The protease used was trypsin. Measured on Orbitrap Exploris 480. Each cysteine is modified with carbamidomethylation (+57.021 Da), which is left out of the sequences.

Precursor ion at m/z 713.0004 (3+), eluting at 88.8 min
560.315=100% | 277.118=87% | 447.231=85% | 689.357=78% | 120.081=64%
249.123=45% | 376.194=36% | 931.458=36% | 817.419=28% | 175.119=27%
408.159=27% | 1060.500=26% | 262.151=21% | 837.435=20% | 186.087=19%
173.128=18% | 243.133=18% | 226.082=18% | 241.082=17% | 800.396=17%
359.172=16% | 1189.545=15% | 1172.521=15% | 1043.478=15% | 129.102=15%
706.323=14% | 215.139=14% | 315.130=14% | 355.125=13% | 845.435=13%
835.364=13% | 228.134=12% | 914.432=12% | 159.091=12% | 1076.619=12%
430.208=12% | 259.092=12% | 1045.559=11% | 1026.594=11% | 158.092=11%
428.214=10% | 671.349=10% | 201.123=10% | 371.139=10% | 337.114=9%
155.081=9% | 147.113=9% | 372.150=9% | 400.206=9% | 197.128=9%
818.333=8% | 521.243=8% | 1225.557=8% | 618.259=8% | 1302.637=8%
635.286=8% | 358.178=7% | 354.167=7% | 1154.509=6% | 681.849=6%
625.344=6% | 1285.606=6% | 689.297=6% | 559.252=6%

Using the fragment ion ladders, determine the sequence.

For precursor m/z 713.0004 and charge 3+: neutral mass 2135.979 Da.

y-ion series, C-terminus onward, starting at 19.018 (water plus a proton):
y1 175.119: +156.101 = R
y2 262.151: +87.032 = S
y3 376.194: +114.043 = N
y4 447.231: +71.037 = A
y5 560.315: +113.084 = L/I
y6 689.357: +129.042 = E
y7 817.419: +128.062 = Q
y8 931.458: +114.039 = N
y9 1060.500: +129.042 = E
y10 1189.545: +129.045 = E
y11 1302.637: +113.092 = L/I
Last y ion to whole peptide (MH+): 834.35 = residues left unassigned

b series, N-terminal residue first, counted from a proton (1.007):
b2 277.118: +276.111 = a gap (could be E + F, in either order)
b3 408.159: +131.041 = M
b4 521.243: +113.084 = L/I
b5 635.286: +114.043 = N
b6 706.323: +71.037 = A
b7 835.364: +129.041 = E

From these steps alone: [276.111]MLNAELEENQELANSR. Mass does not tell L from I, so L stands for either.

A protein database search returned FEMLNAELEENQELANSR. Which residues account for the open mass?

276.111: FE, 276.111 by calculation
Peptide mass: 2135.979 Da (calculated).

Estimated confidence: near certain, 99%
Fragment annotation:
120.081: F immonium
158.092: y1-NH3
175.119: y1
186.087: int NA
215.139: int EL-CO
228.134: int LN
241.082: int EE-H2O
243.133: int EL
249.123: a2
259.092: int EE
262.151: y2
277.118: b2
315.130: int NAE
359.172: y3-NH3
372.150: int ENQ
376.194: y3
400.206: y7-H2O 2+
408.159: b3
428.214: int LNAE
430.208: y4-NH3
447.231: y4
521.243: b4
560.315: y5
618.259: b5-NH3
635.286: b5
671.349: y6-H2O
689.297: b6-NH3
689.357: y6
706.323: b6
800.396: y7-NH3
817.419: y7
818.333: b7-NH3
835.364: b7
914.432: y8-NH3
931.458: y8
1043.478: y9-NH3
1060.500: y9
1172.521: y10-NH3
1189.545: y10
1285.606: y11-NH3
1302.637: y11